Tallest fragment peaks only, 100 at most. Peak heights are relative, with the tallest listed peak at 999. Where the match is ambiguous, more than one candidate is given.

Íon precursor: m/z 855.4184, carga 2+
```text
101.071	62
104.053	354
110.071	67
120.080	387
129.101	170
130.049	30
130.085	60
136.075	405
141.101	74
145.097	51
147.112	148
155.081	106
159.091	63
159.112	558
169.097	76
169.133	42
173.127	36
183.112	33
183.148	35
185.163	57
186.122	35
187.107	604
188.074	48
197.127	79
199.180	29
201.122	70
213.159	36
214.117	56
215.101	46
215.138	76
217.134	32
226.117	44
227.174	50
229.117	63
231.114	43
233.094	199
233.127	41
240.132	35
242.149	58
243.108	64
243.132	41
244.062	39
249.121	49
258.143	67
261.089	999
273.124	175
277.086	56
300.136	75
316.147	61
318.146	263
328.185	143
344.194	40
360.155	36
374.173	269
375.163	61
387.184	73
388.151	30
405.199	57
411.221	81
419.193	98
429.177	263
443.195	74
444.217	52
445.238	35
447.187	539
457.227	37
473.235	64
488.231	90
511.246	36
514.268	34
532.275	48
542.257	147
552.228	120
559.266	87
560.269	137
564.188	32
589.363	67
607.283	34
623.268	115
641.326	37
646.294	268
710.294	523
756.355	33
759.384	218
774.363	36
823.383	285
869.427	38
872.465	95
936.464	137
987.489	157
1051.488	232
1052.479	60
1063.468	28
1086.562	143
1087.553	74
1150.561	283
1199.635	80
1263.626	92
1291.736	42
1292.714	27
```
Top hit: SVMEIVDLISAM[Oxidation]EEK (99%)
Formula: C72H124N16O27S2
Monoisotopic mass: 1708.8263 Da
Precursor mass error: -2.4 ppm
Peak identities: internal ME 261.089, b2+ 187.107, a2+ 159.112, b4+ 447.187, y6+ 710.294, immonium M 104.053, y7+ 823.383, y10+ 1150.561, internal MEI 374.173, y6-CH4SO+ 646.294, b3+ 318.146, b4-H2O+ 429.177, y9+ 1051.488, y7-CH4SO+ 759.384, internal ME-CO 233.094, y1-H2O+ 129.101, y9-CH4SO+ 987.489, y1+ 147.112, b5-H2O+ 542.257, internal IVD 328.185, y10-CH4SO+ 1086.562, y8+ 936.464, b5+ 560.269, y4+ 552.228, y5+ 623.268, a4+ 419.193, y8-CH4SO+ 872.465, y11+ 1263.626, y4-CH4SO+ 488.231, y5-CH4SO+ 559.266, y11-CH4SO+ 1199.635, b2-H2O+ 169.097, internal EI-CO 215.138, b3-H2O+ 300.136, b10+ 1087.553, y3-H2O+ 387.184, internal IS 201.122, y2-H2O+ 258.143, internal DL 229.117, y1-NH3+ 130.085, y3+ 405.199, internal IV-CO 185.163, internal M[Oxidation]E 277.086, internal LI 227.174, a5+ 532.275, internal VD 215.101, internal VM 231.114, internal EI 243.132, b8-H2O+ 869.427, internal EIVD 457.227, b6-H2O+ 641.326, internal IV 213.159, internal IS-CO 173.127, internal VME 360.155, b7+ 774.363, internal IS-H2O 183.112, b7-H2O+ 756.355, internal LI-CO 199.180

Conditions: enzyme=trypsin. For these measurements the instrument was Q Exactive. Fragment peaks have been charge-reduced to 1+ wherever their charge could be determined.